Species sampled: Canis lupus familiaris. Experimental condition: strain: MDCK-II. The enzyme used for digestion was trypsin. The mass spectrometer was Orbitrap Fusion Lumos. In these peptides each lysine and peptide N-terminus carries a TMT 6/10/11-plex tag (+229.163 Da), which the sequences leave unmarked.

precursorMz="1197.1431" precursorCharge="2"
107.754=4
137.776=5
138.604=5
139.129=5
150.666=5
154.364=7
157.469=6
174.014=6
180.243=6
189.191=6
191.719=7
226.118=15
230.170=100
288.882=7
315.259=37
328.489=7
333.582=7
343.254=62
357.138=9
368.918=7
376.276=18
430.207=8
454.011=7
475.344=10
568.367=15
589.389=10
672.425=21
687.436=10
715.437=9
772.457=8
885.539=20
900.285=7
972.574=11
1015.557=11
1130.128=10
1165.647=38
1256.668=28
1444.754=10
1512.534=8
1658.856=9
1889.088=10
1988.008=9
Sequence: LPQFGISTPGSDLDM(ox)NVK
Posterior probability: 0.99
Molecular formula: C100[13C]8H175N23[15N]2O33S
Calculated mass: 2392.2714 Da
Error: +0.1 ppm
Explained intensity: 66%
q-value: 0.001
Taxon: Canis lupus
Neutral mass: 2392.272 Da
Identified fragments:
* 376.276 = y(1)
* 475.344 = y(2)
* 589.389 = y(3)
* 343.254 = b(1)
* 568.367 = b(3)
* 715.437 = b(4)
* 772.457 = b(5)
* 885.539 = b(6)
* 972.574 = b(7)
* 672.425 = y(4)-CH4SO
* 1015.557 = y(7)-CH4SO
* 1256.668 = y(10)-CH4SO
* 1444.754 = y(12)-CH4SO
* 315.259 = a(1)
* 687.436 = a(4)
* 357.138 = int(PGSD)
* 430.207 = int(PQFG)
* 230.170 = cleaved tag